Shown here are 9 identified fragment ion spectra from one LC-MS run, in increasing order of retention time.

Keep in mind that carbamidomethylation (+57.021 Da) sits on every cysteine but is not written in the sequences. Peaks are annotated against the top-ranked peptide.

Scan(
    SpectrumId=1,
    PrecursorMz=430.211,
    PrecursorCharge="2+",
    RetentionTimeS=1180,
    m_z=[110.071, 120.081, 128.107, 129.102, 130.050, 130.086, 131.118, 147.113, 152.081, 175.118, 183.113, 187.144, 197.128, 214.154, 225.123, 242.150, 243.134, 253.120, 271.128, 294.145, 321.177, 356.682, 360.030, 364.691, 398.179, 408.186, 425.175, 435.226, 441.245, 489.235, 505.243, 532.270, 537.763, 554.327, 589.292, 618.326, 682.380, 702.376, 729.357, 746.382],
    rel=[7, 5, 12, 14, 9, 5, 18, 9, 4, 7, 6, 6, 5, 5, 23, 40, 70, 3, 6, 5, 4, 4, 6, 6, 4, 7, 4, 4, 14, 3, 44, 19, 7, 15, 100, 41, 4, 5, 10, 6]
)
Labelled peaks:
y1 +K	147.113
y3 +SS	321.177
y5 +PN	532.270
y6 +G	589.292
y7 +L	702.376
b2 +[Acetyl]-DL	271.128
y1-H2O	129.102
y1-NH3	130.086
b2-H2O	253.120
a1	130.050
a2	243.134
Matches:
* [Acetyl]-DLGPNSSK | 0.99
Modifications: acetylation on the N-terminus
Source protein: Calpain-1 catalytic subunit (CAPN1, P07384)
Residues: 72-79

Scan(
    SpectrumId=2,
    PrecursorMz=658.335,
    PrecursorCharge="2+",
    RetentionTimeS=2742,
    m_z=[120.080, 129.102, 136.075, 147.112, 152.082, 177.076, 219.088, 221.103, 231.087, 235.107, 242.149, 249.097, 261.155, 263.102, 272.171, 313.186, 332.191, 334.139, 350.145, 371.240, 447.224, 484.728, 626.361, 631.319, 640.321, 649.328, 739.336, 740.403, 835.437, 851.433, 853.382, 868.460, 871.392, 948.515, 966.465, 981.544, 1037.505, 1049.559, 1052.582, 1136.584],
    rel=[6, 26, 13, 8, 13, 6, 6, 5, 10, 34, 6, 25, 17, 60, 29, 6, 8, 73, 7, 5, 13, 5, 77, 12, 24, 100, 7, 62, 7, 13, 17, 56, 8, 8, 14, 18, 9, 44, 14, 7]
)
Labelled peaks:
y2 +PR	272.171
y3 +V	371.240
y6 +PSA	626.361
y7 +N	740.403
y8 +Q	868.460
y9 +L	981.544
y10 +A	1052.582
b2 +DF	263.102
b3 +A	334.139
b4 +L	447.224
y8-NH3	851.433
a2	235.107
precursor-NH3(2+)	649.328
LQ internal	242.149
ALQ internal	313.186
imm(F)	120.080
Matches:
* DFALQNPSAVPR as its M+1 isotope | 0.90
Modifications: none
Source protein: Insulin-like growth factor-binding protein complex acid labile subunit (IGFALS, P35858)
Residues: 549-560

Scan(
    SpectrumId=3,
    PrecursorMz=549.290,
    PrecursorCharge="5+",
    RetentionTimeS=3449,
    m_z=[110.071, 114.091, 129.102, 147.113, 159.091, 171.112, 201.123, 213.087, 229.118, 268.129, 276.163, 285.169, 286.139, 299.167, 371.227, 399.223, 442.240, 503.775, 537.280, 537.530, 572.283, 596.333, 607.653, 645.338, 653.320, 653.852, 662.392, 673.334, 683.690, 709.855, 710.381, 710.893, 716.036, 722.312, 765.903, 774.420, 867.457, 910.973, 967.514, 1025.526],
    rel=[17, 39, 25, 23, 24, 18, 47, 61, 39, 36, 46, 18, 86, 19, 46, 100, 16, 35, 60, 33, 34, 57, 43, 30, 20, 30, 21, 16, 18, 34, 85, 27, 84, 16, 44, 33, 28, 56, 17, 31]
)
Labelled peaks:
y1 +K	147.113
y4 +SAH	442.240
y9(2+)	503.775
y11(2+) +GK	596.333
y12(2+) +D	653.852
y14(2+) +QL	774.420
y15(2+) +W	867.457
y16(2+) +S	910.973
y16(3+)	607.653
y17(2+) +L	967.514
y18(3+) +D	683.690
y19(3+) +P	716.036
b2 +[Acetyl]-VS	229.118
b3 +G	286.139
b4 +L	399.223
y1-H2O	129.102
y14-NH3(2+)	765.903
b3-H2O	268.129
a1	114.091
a2	201.123
a4	371.227
GL internal	171.112
PD internal	213.087
imm(H)	110.071
imm(W)	159.091
Matches:
* [Acetyl]-VSGLPTPDLSWQLDGKPVRPDSAHK | 0.99
Modifications: acetylation on the N-terminus
Source protein: Palladin (PALLD, Q8WX93)
Residues: 1158-1182

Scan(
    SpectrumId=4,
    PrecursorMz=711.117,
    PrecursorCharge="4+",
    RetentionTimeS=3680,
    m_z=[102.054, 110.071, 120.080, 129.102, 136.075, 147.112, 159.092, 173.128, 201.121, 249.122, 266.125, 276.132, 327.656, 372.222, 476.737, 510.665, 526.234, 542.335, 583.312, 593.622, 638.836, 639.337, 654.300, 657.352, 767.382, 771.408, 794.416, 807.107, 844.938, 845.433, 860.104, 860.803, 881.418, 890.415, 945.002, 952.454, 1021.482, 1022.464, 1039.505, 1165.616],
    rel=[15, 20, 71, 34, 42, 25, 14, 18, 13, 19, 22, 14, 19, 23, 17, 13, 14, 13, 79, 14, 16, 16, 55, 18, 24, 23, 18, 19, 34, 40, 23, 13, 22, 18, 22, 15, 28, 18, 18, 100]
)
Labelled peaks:
y1 +K	147.112
y3 +PQ	372.222
y5 +GL	542.335
y6 +D	657.352
y11	1165.616
y11(2+)	583.312
y14(2+) +TFQ	771.408
y15(2+) +F	844.938
y17(2+) +SL	945.002
b2 +HQ	266.125
b4 +PY	526.234
b5 +Q	654.300
b5(2+)	327.656
b6 +L	767.382
b7 +N	881.418
b8 +A	952.454
b8(2+)	476.737
b9 +S	1039.505
y1-H2O	129.102
y6-H2O	639.337
y12-NH3(2+)	638.836
b9-H2O	1021.482
b9-NH3	1022.464
SL-CO internal	173.128
SL internal	201.121
FT internal	249.122
FQ internal	276.132
imm(H)	110.071
imm(F)	120.080
imm(Y)	136.075
y15(2+) 13C	845.433
Matches:
* HQPYQLNASLFTFQPPDAKDGLPQK as its M+1 isotope | 0.90
Modifications: none
Source protein: Synaptopodin-2 (SYNPO2, Q9UMS6)
Residues: 967-991

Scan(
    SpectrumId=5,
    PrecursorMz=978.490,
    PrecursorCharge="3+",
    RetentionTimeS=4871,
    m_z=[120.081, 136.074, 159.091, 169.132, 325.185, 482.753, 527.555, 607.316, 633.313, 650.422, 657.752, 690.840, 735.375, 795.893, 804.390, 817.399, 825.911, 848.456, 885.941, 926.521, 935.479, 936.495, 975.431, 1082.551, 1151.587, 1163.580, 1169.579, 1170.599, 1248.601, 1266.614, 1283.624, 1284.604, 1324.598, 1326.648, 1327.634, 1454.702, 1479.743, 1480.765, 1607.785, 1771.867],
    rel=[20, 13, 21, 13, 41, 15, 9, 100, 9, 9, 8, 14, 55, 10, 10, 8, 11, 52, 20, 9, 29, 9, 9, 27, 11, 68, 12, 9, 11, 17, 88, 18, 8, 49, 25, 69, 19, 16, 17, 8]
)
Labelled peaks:
y5	607.316
y7 +IQ	848.456
y9 +WE	1163.580
y10 +Y	1326.648
y11 +Q	1454.702
y13(2+) +PV	825.911
b7	735.375
b9 +SL	935.479
b10 +F	1082.551
b11 +S	1169.579
b12 +N	1283.624
b13(2+) +P	690.840
b14 +V	1479.743
b15 +Q	1607.785
b16(2+) +Y	885.941
y13-NH3(2+)	817.399
b8-H2O	804.390
b11-H2O	1151.587
b12-NH3	1266.614
b12-H2O(2+)	633.313
b15-NH3(2+)	795.893
PVQ internal	325.185
imm(F)	120.081
imm(Y)	136.074
imm(W)	159.091
Matches:
* [Acetyl]-KASYSGVSLFSNPVQYWEIQPSTFR | 0.90
Modifications: acetylation on the N-terminus
Source protein: Decorin (DCN, P07585)
Residues: 321-345

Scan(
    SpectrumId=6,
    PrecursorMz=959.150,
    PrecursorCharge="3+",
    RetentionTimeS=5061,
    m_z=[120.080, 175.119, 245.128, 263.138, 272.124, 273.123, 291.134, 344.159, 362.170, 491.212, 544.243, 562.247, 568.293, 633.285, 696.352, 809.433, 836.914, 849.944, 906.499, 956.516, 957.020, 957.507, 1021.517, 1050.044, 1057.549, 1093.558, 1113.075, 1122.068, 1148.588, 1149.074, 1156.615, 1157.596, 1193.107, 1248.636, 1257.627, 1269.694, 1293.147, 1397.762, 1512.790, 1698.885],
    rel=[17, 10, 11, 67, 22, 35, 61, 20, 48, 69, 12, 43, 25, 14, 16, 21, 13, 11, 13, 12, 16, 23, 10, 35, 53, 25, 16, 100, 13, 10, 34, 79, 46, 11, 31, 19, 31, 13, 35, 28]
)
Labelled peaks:
y1 +R	175.119
y4 +HQQ	568.293
y5 +Q	696.352
y6 +L	809.433
y8 +TF	1057.549
y9 +V	1156.615
y10 +L	1269.694
y11 +Q	1397.762
y12 +D	1512.790
y14 +SV	1698.885
y14(2+)	849.944
y15(2+) +L	906.499
y16(2+) +T	957.020
y18(2+) +GE	1050.044
y19(2+) +S	1093.558
y20(2+) +G	1122.068
y21(2+) +A	1157.596
y22(2+) +A	1193.107
y23(2+) +E	1257.627
y24(2+) +A	1293.147
b2 +[Acetyl]-TF	291.134
b3 +A	362.170
b4 +E	491.212
b5 +A	562.247
b6 +A	633.285
y20-H2O(2+)	1113.075
y21-H2O(2+)	1148.588
y21-NH3(2+)	1149.074
y23-H2O(2+)	1248.636
b2-H2O	273.123
b3-H2O	344.159
b5-H2O	544.243
a2	263.138
AEA internal	272.124
imm(F)	120.080
Matches:
* [Acetyl]-TFAEAAGSGETLSVDQLVTFLQHQQR | 0.99
Modifications: acetylation on the N-terminus
Source protein: 1-phosphatidylinositol 4,5-bisphosphate phosphodiesterase delta-1 (PLCD1, P51178)
Residues: 217-242

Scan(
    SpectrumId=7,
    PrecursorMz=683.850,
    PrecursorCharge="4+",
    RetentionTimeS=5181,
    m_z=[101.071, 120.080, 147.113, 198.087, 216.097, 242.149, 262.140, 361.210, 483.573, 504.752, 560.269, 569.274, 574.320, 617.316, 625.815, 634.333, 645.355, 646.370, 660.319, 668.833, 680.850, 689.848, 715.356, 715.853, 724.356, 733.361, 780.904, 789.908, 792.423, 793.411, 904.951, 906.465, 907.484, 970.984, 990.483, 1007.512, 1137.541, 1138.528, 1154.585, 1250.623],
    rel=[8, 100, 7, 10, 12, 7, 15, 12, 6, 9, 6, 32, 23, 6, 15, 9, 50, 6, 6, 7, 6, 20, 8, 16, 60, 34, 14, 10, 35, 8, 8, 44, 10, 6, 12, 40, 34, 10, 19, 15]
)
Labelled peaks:
y1 +K	147.113
y2 +D	262.140
y3 +V	361.210
y5 +NV	574.320
y6 +A	645.355
y7 +F	792.423
y8 +N	906.465
y9 +T	1007.512
y10 +F	1154.585
y11(2+) +L	634.333
b8(2+)	504.752
b9 +E	1137.541
b9(2+)	569.274
b10 +L	1250.623
b10(2+)	625.815
b11(2+) +Q	689.848
b12(2+) +S	733.361
b13(2+) +L	789.908
b16(2+) +FTN	970.984
b8-H2O	990.483
b9-H2O(2+)	560.269
b12-H2O(2+)	724.356
b13-H2O(2+)	780.904
b15-H2O(2+)	904.951
QS-H2O internal	198.087
QS internal	216.097
LQ internal	242.149
imm(Q)	101.071
imm(F)	120.080
Matches:
* [Acetyl]-LKHELTDEELQSLFTNFANVVDK | 0.99
Modifications: acetylation on the N-terminus
Source protein: Afamin (AFM, P43652)
Residues: 557-579

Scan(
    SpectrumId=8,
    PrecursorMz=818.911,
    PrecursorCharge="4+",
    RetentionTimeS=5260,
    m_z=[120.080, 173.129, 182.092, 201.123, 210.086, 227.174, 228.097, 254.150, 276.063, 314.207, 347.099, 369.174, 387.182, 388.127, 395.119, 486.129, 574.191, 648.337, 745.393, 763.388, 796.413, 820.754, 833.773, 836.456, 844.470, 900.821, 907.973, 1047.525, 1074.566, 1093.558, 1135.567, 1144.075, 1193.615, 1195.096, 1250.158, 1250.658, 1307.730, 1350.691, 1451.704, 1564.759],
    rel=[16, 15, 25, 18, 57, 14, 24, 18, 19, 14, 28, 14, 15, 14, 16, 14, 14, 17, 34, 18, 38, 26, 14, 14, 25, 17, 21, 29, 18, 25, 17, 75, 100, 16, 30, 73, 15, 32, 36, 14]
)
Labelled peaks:
y6	745.393
y7 +V	844.470
y12	1451.704
y15(2+) +HLI	907.973
y18(2+) +EEL	1093.558
y19(2+) +T	1144.075
y20(2+) +V	1193.615
y21(2+) +I	1250.158
y21(3+)	833.773
b2 +[Acetyl]-AN	228.097
b3 +C	388.127
b5 +DA	574.191
y19-NH3(2+)	1135.567
b2-H2O	210.086
b4-NH3	486.129
SL-CO internal	173.129
SL internal	201.123
LI internal	227.174
CD internal	276.063
SLI internal	314.207
CDA internal	347.099
imm(F)	120.080
y21(2+) 13C	1250.658
Matches:
* [Acetyl]-ANCDASLIVTEELHLITFETEVYHQGLK | 0.90
Modifications: acetylation on the N-terminus
Source protein: Signal transducer and activator of transcription 3 (STAT3, P40763)
Residues: 424-451

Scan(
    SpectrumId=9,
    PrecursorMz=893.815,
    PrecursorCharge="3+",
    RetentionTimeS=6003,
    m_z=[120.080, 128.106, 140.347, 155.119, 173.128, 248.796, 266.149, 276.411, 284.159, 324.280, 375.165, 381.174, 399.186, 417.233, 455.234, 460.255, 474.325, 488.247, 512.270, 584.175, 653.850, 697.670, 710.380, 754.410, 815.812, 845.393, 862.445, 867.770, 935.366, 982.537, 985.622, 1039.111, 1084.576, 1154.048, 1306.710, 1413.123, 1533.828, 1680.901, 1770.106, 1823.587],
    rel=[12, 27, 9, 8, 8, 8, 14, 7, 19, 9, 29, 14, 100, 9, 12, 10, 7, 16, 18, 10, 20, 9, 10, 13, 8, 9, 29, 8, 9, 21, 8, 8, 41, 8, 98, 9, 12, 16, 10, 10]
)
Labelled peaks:
y4	455.234
y7 +LSV	754.410
y9 +VE	982.537
y12 +PNI	1306.710
y12(2+)	653.850
y14 +NL	1533.828
y15 +F	1680.901
y19(2+)	1084.576
b2 +[Acetyl]-LQ	284.159
b3 +D	399.186
b4 +I	512.270
b2-H2O	266.149
b3-H2O	381.174
a1	128.106
PYN internal	375.165
IPYN internal	488.247
imm(F)	120.080
Matches:
* [Acetyl]-LQDIPYNIFNLPNIVELSVGHNK | 0.90
Modifications: acetylation on the N-terminus
Source protein: Osteomodulin (OMD, Q99983)
Residues: 269-291

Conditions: The origin of the sample is Homo sapiens. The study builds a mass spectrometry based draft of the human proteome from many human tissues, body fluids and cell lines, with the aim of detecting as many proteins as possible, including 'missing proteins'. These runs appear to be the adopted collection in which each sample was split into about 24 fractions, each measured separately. Protease used: trypsin. Peptides were fragmented with HCD.